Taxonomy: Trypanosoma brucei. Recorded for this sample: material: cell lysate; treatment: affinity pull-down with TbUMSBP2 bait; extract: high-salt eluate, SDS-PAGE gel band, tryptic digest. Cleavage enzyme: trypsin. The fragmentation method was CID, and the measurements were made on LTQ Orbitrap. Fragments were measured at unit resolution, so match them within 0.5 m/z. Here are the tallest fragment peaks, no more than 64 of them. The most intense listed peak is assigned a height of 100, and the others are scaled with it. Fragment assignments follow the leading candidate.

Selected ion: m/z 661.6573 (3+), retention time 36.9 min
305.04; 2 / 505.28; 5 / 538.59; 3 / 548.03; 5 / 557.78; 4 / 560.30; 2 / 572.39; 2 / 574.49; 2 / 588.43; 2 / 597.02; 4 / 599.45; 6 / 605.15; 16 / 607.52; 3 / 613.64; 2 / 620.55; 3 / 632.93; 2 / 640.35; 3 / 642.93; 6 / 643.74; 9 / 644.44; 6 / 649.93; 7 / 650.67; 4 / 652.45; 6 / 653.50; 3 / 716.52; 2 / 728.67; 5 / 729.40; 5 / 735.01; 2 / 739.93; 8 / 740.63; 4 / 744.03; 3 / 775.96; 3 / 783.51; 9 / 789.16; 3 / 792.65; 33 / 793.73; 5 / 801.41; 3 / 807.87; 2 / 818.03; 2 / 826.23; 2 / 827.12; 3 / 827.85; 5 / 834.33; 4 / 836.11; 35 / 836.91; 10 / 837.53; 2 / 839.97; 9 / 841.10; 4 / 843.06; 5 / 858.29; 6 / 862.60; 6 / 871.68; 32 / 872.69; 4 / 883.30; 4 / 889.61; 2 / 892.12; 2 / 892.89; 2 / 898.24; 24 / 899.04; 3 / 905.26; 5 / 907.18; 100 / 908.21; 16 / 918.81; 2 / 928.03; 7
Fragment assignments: y5 (505.28); y16(2+) (792.65); y17(2+) (836.11); y18(2+) (871.68); y19(2+) (907.18); b16(2+) (739.93); b18(2+) (839.97); y16-18(2+) (783.51); y19-18(2+) or y19-17(2+) (898.24)
Peptide call: GLAASPGAAVGQVVFDAESAK with a calcium ion in place of two protons (+37.947 Da) (unlocalised)
Estimated probability: 40%
Neutral mass: 1981.950 Da